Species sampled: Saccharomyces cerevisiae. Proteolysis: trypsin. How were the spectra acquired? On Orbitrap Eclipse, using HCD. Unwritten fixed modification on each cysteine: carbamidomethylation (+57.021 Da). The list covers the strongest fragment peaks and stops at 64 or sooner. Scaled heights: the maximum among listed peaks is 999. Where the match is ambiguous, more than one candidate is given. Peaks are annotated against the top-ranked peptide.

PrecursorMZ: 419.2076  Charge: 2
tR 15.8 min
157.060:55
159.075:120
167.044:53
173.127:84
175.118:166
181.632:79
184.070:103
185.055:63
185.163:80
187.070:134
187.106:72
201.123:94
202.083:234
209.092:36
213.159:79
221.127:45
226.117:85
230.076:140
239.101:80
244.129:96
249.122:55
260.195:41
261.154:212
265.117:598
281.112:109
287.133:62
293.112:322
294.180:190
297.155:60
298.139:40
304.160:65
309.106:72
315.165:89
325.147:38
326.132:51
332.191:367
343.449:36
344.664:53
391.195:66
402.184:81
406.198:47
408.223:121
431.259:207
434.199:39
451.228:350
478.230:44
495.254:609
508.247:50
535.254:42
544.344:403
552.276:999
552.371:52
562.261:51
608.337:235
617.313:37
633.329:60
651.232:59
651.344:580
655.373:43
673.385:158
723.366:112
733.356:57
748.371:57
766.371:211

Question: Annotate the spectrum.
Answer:
y1 175.118
y2 304.160
y3 451.228
y4 552.276
y5 651.344
y6 766.371
b2 187.070
y2-NH3 287.133
y3-NH3 434.199
y4-NH3 535.254
y5-H2O 633.329
a2 159.075

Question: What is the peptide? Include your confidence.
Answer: ADVTFER, confident

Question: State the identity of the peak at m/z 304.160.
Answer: It is y2 at m/z 304.160: the last 2 residues (ER), charge 1+.

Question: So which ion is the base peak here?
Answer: The ion observed at m/z 552.276 is y4. It represents the last 4 residues (TFER), charge 1+.

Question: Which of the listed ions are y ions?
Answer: y1, y2, y3, y4, y5 and y6.

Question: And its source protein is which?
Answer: Vacuolar protein 8 (VAC8, P39968), residues 517 to 523.